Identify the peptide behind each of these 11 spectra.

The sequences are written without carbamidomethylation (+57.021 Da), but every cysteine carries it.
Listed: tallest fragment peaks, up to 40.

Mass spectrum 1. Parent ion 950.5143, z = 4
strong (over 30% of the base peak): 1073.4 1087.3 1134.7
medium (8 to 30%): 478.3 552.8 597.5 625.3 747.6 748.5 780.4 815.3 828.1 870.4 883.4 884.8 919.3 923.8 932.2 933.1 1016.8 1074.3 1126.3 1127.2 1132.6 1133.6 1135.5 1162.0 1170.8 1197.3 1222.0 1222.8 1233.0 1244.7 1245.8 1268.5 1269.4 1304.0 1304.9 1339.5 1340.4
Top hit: AGAAKPAAAAAATVAAAAAAPKEEIPANKAEAQAWIAAWK, 90%
Protein: NAD(P)-binding domain-containing protein (CHLRE_06g269050v5, A0A2K3DN68); Taxon: Chlamydomonas reinhardtii; Observed mass: 3798.028 Da; Residues the ladder does not order: A1-K5, P6-A10, A11-V14, P21-E24, P26-K29, A30-E31, A32-K40
Explained peaks: 1244.7 = y(11); 828.1 = y(15)²⁺; 1126.3 = y(20)²⁺; 1162.0 = y(21)²⁺; 1197.3 = y(22)²⁺; 1233.0 = y(23)²⁺; 1268.5 = y(24)²⁺; 1304.0 = y(25)²⁺; 1339.5 = y(26)²⁺; 1134.7 = y(35)³⁺; 780.4 = b(10); 597.5 = b(15)²⁺; 1016.8 = b(24)²⁺; 1073.4 = b(25)²⁺; 919.3 = b(31)³⁺; 478.3 = b(6)-H2O; 1245.8 = y(11)+i

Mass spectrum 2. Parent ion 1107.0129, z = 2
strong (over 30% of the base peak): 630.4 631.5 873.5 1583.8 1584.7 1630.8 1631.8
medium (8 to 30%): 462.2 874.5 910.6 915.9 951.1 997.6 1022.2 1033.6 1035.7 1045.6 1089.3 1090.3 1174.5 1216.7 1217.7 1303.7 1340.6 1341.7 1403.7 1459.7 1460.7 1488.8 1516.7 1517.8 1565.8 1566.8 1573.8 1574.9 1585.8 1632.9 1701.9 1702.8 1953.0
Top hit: GLAAAQAGGGGGEGNGDGGEPATVSR, 99%
Protein: Pseudouridine synthase RsuA/RluA-like domain-containing protein (CHLRE_07g346750v5, A0A2K3DKZ4); Taxon: Chlamydomonas reinhardtii; Observed mass: 2212.011 Da; Residues the ladder does not order: G1-L2, A5-Q6, G11-E13, G14-N15, G16-D17, G18-E20, P21-R26
Explained peaks: 630.4 = y(6); 873.5 = y(9); 1045.6 = y(11); 1216.7 = y(13); 1459.7 = y(16); 1516.7 = y(17); 1573.8 = y(18); 1630.8 = y(19); 1701.9 = y(20); 951.1 = y(22)²⁺; 1022.2 = y(24)²⁺; 997.6 = b(13); 1340.6 = b(17); 1583.8 = b(20); 1565.8 = b(20)-H2O; 1566.8 = b(20)-NH3; 631.5 = y(6)+i; 874.5 = y(9)+i; 1217.7 = y(13)+i; 1341.7 = b(17)+i; 1460.7 = y(16)+i; 1574.9 = y(18)+i; 1584.7 = b(20)+i; 1631.8 = y(19)+i; 1702.8 = y(20)+i

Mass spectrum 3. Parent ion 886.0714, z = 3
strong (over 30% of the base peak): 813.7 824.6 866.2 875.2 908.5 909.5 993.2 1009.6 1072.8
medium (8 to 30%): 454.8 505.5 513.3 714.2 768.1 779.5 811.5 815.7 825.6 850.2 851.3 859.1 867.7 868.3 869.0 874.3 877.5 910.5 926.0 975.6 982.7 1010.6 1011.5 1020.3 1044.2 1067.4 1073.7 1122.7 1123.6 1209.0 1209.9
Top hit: KGEVVPDDAFDSNCITPGTEFMAR, 90%
Protein: Uncharacterized protein (CHLRE_06g280050v5, A0A2K3DPK1); Taxon: Chlamydomonas reinhardtii; Observed mass: 2655.192 Da; Residues the ladder does not order: K1-V5, P6-C14, G18-E20, F21-R24
Explained peaks: 811.5 = y(7); 908.5 = y(8); 454.8 = y(8)²⁺; 1009.6 = y(9); 505.5 = y(9)²⁺; 1122.7 = y(10); 1072.8 = y(19)²⁺; 513.3 = b(5); 768.1 = b(14)²⁺; 824.6 = b(15)²⁺; 875.2 = b(16)²⁺; 1067.4 = b(20)²⁺; 866.2 = b(16)-H2O²⁺; 909.5 = y(8)+i; 1010.6 = y(9)+i; 1123.6 = y(10)+i

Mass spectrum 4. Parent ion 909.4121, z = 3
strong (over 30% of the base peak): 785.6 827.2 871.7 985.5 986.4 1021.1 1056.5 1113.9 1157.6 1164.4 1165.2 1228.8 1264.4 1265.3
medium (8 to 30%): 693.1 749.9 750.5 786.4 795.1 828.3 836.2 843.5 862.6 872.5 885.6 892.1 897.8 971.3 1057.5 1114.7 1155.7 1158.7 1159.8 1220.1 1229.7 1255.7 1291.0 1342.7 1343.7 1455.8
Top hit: AQAETGEVKGHYLNATAGTCEEMMK, 99%
Protein: Ribulose bisphosphate carboxylase large chain (rbcL, P00877); Taxon: Chlamydomonas reinhardtii; Observed mass: 2725.214 Da; Residues the ladder does not order: A1-Q2, G6-V8, K9-Y12, G18-M24
Explained peaks: 985.5 = y(8); 1056.5 = y(9); 1157.6 = y(10); 1342.7 = y(12); 1455.8 = y(13); 971.3 = y(17)²⁺; 1113.9 = y(20)²⁺; 1164.4 = y(21)²⁺; 1228.8 = y(22)²⁺; 1264.4 = y(23)²⁺; 843.5 = y(23)³⁺; 693.1 = b(13)²⁺; 749.9 = b(14)²⁺; 785.6 = b(15)²⁺; 836.2 = b(16)²⁺; 871.7 = b(17)²⁺; 1291.0 = b(24)²⁺; 862.6 = b(17)-H2O²⁺; 827.2 = b(16)-H2O²⁺ or y(6); 986.4 = y(8)+i; 1057.5 = y(9)+i; 1158.7 = y(10)+i; 1343.7 = y(12)+i

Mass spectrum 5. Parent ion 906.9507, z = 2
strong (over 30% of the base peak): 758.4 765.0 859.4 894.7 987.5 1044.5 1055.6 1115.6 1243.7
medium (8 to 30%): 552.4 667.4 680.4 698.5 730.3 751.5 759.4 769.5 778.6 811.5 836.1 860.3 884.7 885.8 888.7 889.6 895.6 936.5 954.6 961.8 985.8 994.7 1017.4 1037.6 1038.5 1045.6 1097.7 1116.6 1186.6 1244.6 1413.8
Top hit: AASGLGLGAAGGATPSGGGGGGGR, 90%
Protein: Uncharacterized protein (CHLRE_13g587800v5, A0A2K3D0V6); Taxon: Chlamydomonas reinhardtii; Observed mass: 1811.887 Da; Residues the ladder does not order: S3-L5, G6-L7, G12-A13, P15-R24
Explained peaks: 758.4 = y(10); 859.4 = y(11); 987.5 = y(13); 1044.5 = y(14); 1115.6 = y(15); 1186.6 = y(16); 1243.7 = y(17); 1413.8 = y(19); 836.1 = y(22)²⁺; 698.5 = b(9); 769.5 = b(10); 954.6 = b(13); 1055.6 = b(14); 552.4 = b(7)-H2O; 680.4 = b(9)-H2O; 751.5 = b(10)-H2O; 936.5 = b(13)-H2O; 1037.6 = b(14)-H2O; 759.4 = y(10)+i; 860.3 = y(11)+i; 1038.5 = b(14)-H2O+i; 1045.6 = y(14)+i; 1116.6 = y(15)+i; 1244.6 = y(17)+i

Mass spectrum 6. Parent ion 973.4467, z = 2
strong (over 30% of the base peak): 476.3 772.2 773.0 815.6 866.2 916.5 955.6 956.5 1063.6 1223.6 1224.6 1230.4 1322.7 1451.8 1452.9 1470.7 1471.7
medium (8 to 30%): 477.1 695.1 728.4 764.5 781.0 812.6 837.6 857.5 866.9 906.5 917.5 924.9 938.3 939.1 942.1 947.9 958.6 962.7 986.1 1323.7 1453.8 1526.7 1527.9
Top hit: SKGFGFVCFTSHDEATR, 99%
Observed mass: 1944.879 Da; Residues the ladder does not order: S1-K2, G5-F6, H12-D13, E14-R17
Explained peaks: 476.3 = y(4); 728.4 = y(6); 815.6 = y(7); 916.5 = y(8); 1063.6 = y(9); 1223.6 = y(10); 1322.7 = y(11); 1526.7 = y(13); 837.6 = y(14)²⁺; 866.2 = y(15)²⁺; 1470.7 = b(13); 917.5 = y(8)+i; 1323.7 = y(11)+i; 1471.7 = b(13)+i; 1527.9 = y(13)+i

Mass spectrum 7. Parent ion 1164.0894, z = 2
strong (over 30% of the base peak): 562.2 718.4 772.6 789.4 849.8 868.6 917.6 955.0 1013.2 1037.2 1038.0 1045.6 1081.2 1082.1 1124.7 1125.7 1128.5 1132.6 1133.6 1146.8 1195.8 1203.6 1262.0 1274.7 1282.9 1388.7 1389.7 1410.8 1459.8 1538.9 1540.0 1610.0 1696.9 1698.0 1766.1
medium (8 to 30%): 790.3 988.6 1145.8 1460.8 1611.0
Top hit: VAISAAAAAAAANAASGAQAGVNGDTR, 90%
Protein: Nucleotide-diphospho-sugar transferase domain-containing protein (CHLRE_07g347750v5, A0A2K3DL22); Taxon: Chlamydomonas reinhardtii; Observed mass: 2326.164 Da; Residues the ladder does not order: V1-A11, G21-V22, N23-R27
Explained peaks: 718.4 = y(7); 789.4 = y(8); 917.6 = y(9); 988.6 = y(10); 1045.6 = y(11); 1132.6 = y(12); 1203.6 = y(13); 1274.7 = y(14); 1388.7 = y(15); 1459.8 = y(16); 868.6 = b(11); 1124.7 = b(14); 1195.8 = b(15); 1282.9 = b(16); 1410.8 = b(18); 1538.9 = b(19); 1610.0 = b(20); 1766.1 = b(22); 790.3 = y(8)+i; 1125.7 = b(14)+i; 1133.6 = y(12)+i; 1389.7 = y(15)+i; 1460.8 = y(16)+i; 1540.0 = b(19)+i; 1611.0 = b(20)+i

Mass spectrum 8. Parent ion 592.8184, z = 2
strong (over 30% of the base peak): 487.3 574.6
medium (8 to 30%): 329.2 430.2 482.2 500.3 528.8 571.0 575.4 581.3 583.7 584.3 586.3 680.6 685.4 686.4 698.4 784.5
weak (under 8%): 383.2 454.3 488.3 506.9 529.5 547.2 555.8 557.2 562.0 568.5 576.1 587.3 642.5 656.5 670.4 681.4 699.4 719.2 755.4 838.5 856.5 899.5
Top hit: EGVDVVVGTPGR, 99%
Protein: DEAD box protein 1 (CHLRE_03g188750v5, A0A2K3DY65); Taxon: Chlamydomonas reinhardtii; Observed mass: 1183.622 Da; Residues the ladder does not order: E1-V3, P10-R12
Explained peaks: 329.2 = y(3); 430.2 = y(4); 487.3 = y(5); 586.3 = y(6); 685.4 = y(7); 784.5 = y(8); 899.5 = y(9); 500.3 = b(5); 698.4 = b(7); 755.4 = b(8); 856.5 = b(9); 383.2 = b(4)-H2O; 482.2 = b(5)-H2O; 581.3 = b(6)-H2O; 838.5 = b(9)-H2O; 583.7 = parent-H2O²⁺; 488.3 = y(5)+i; 587.3 = y(6)+i; 686.4 = y(7)+i; 699.4 = b(7)+i

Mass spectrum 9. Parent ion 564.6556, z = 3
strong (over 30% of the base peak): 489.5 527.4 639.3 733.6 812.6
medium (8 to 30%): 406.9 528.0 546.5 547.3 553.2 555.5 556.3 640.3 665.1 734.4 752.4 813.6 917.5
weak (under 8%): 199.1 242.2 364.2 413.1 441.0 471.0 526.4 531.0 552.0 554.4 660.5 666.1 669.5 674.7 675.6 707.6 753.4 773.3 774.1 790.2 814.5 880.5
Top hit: LIHCDIKPENVLLK, 99%
Protein: Protein kinase domain-containing protein (CHLRE_16g664850v5, A0A2K3CTS3); Taxon: Chlamydomonas reinhardtii; Observed mass: 1690.945 Da; Residues the ladder does not order: C4-D5, P8-V11, L12-K14
Explained peaks: 812.6 = y(7); 406.9 = y(7)²⁺; 471.0 = y(8)²⁺; 527.4 = y(9)²⁺; 665.1 = y(11)²⁺; 733.6 = y(12)²⁺; 790.2 = y(13)²⁺; 364.2 = b(3); 639.3 = b(5); 752.4 = b(6); 880.5 = b(7); 660.5 = b(11)²⁺; 242.2 = y(2)-H2O; 199.1 = a(2); 489.5 = b(8)²⁺ or y(12)³⁺; 640.3 = b(5)+i; 753.4 = b(6)+i; 813.6 = y(7)+i

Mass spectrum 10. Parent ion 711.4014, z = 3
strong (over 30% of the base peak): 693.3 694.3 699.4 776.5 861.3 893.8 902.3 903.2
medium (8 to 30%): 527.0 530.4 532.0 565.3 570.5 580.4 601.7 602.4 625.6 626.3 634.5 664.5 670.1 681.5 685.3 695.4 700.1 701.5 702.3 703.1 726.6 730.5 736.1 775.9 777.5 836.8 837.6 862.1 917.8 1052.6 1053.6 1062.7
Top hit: QGLIGIVLAQSPEFVAPHGAK, 90%
Protein: cysteine-S-conjugate beta-lyase (CHLRE_16g669550v5, A0A2K3CUB3); Taxon: Chlamydomonas reinhardtii; Observed mass: 2131.182 Da; Residues the ladder does not order: Q1-L3, I4-I6, P12-V15, A16-K21
Explained peaks: 580.4 = y(6); 1052.6 = y(10); 527.0 = y(10)²⁺; 570.5 = y(11)²⁺; 634.5 = y(12)²⁺; 670.1 = y(13)²⁺; 726.6 = y(14)²⁺; 775.9 = y(15)²⁺; 917.8 = y(18)²⁺; 681.5 = b(7); 565.3 = b(6)-NH3; 664.5 = b(7)-NH3; 532.0 = b(11)-H2O²⁺; 861.3 = y(17)²⁺ or b(17)²⁺; 1053.6 = y(10)+i

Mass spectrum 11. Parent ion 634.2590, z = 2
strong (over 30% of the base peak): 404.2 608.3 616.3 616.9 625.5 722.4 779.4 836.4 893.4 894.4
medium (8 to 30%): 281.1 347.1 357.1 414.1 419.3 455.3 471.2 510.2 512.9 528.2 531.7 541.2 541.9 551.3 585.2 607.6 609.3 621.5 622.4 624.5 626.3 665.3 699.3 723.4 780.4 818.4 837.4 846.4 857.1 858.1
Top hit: EGGMGGGGGGFGGDR, 99%
Protein: Eukaryotic translation initiation factor 3 subunit C (CHLRE_04g217550v5, A0A2K3DTD5); Taxon: Chlamydomonas reinhardtii; Observed mass: 1266.503 Da; Residues the ladder does not order: E1-G2, G13-R15
Explained peaks: 347.1 = y(3); 404.2 = y(4); 551.3 = y(5); 608.3 = y(6); 665.3 = y(7); 722.4 = y(8); 779.4 = y(9); 836.4 = y(10); 893.4 = y(11); 512.9 = y(12)²⁺; 541.2 = y(13)²⁺; 818.4 = y(10)-H2O; 357.1 = b(4)-H2O; 414.1 = b(5)-H2O; 471.2 = b(6)-H2O; 528.2 = b(7)-H2O; 585.2 = b(8)-H2O; 699.3 = b(10)-H2O; 846.4 = b(11)-H2O; 625.5 = parent-H2O²⁺; 609.3 = y(6)+i; 723.4 = y(8)+i; 780.4 = y(9)+i; 837.4 = y(10)+i; 894.4 = y(11)+i

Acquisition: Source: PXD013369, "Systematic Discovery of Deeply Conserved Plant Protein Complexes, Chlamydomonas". Organism of origin: Chlamydomonas reinhardtii. Co-fractionation mass spectrometry (CF-MS) of Chlamydomonas reinhardtii native protein extracts, used to find conserved plant protein complexes. Whole-organism extract of strain UTEX 90 was separated by size exclusion and by ion exchange chromatography. An attempted nuclear extract of the cell-wall-less strain UTEX 2337 was separated by size exclusion. Each fraction was analysed by LC-MS/MS. Recorded for this sample: run type: fraction series; strain: UTEX 2337 (cell wall-less); material: whole cells; extract: nuclear extract (CelLytic PN kit); method: size exclusion fractionation (BioSep-SEC-s4000), Orbitrap Fusion; fraction: 27. Digestion of the proteins employed trypsin. Fragment tolerance: 0.5 m/z.